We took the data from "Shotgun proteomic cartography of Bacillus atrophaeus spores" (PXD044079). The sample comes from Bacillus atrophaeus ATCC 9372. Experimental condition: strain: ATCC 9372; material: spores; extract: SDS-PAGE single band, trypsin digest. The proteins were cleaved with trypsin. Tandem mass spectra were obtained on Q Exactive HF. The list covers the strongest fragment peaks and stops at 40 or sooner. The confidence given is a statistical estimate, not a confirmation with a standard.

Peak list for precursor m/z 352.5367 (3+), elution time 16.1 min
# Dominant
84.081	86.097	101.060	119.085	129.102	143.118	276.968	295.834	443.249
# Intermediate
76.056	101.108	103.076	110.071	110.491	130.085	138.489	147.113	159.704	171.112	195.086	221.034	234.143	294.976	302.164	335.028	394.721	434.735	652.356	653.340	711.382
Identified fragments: {"84.081": "K-NH3 immonium", "86.097": "L/I immonium", "101.108": "K immonium", "129.102": "y1-H2O", "130.085": "y1-NH3", "143.118": "a2", "147.113": "y1", "171.112": "b2", "234.143": "y2", "295.834": "y8+++", "394.721": "y7++", "434.735": "y8-NH3++", "443.249": "y8++", "652.356": "internal-PVRGQN"}
Matches:
* GLPVRGQNSK [probable]
PTMs: none
Calculated monoisotopic mass: 1054.5883 Da
Precursor mass error: -0.1 ppm
Share of listed intensity explained: 68%
Cleavages seen: 4 of 9
Organism: Bacillus atrophaeus
Observed mass: 1054.588 Da